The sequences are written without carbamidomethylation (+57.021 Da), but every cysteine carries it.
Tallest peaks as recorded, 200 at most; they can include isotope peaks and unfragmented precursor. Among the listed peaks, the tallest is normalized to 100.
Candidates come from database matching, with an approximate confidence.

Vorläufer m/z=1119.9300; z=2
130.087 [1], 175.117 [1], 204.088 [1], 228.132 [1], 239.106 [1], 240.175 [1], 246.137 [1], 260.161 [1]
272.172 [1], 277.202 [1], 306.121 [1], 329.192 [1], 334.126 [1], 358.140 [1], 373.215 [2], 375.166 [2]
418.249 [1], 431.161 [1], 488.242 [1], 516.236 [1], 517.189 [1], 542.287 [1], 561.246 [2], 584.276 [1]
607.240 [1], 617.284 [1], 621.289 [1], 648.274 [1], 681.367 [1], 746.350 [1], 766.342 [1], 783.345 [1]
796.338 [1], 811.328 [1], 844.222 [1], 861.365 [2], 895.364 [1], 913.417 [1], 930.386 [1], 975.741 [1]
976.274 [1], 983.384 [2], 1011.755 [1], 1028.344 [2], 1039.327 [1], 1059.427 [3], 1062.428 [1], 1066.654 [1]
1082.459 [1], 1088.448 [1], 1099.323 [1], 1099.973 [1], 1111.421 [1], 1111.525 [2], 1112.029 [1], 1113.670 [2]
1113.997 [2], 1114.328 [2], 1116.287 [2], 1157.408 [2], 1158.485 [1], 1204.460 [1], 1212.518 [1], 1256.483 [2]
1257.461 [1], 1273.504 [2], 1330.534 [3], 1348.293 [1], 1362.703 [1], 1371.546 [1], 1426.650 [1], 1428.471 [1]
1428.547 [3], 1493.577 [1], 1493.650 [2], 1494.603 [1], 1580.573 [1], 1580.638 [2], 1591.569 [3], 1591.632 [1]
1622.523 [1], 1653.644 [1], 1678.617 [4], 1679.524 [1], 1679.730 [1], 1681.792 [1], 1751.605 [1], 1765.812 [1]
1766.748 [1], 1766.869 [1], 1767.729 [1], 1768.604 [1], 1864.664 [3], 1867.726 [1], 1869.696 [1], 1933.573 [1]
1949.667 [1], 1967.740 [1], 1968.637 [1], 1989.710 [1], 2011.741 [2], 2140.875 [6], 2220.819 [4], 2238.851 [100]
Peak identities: {"175.12": "y1+", "272.17": "y2+", "373.22": "y3+", "488.24": "y4+", "617.28": "y5+", "861.37": "y7+", "1028.34": "y8+", "1157.41": "y9+", "1256.48": "y10+", "1591.57": "y13+", "1678.62": "y14+", "1864.66": "y15+", "2011.74": "y16+", "228.13": "b2+", "375.17": "b3+", "561.25": "b4+", "648.27": "b5+", "811.33": "b6+", "983.38": "b8+", "1082.46": "b9+", "1751.61": "b14+", "930.39": "y8-H3PO4+", "1059.43": "y9-H3PO4+", "1158.49": "y10-H3PO4+", "1273.50": "y11-H3PO4+", "1330.53": "y12-H3PO4+", "1493.58": "y13-H3PO4+", "1580.64": "y14-H3PO4+", "1766.75": "y15-H3PO4+", "358.14": "b3-NH3+", "584.28": "b5-CH4SO+", "1653.64": "b14-H3PO4+", "1869.70": "b16-H3PO4+", "1949.67": "b16-H2O+", "783.35": "a6+", "1111.42": "precursor-NH3++", "2238.85": "precursor+"}
Call: LNM[Oxidation]WSYGDVES[Phospho]DEEDTPR (firm, 99%)
Mods: oxidation on M3 and phosphorylation on S11; Precursor mass error: -0.3 ppm; Matched intensity: 70%; Bond coverage: 14 of 17; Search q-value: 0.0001; Order taken from the database: L1-N2, G7-D8, D12-E13

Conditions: The sample: organism: Physcomitrella patens. Cleavage enzyme: trypsin. The mass spectrometer used for acquisition was TripleTOF 5600.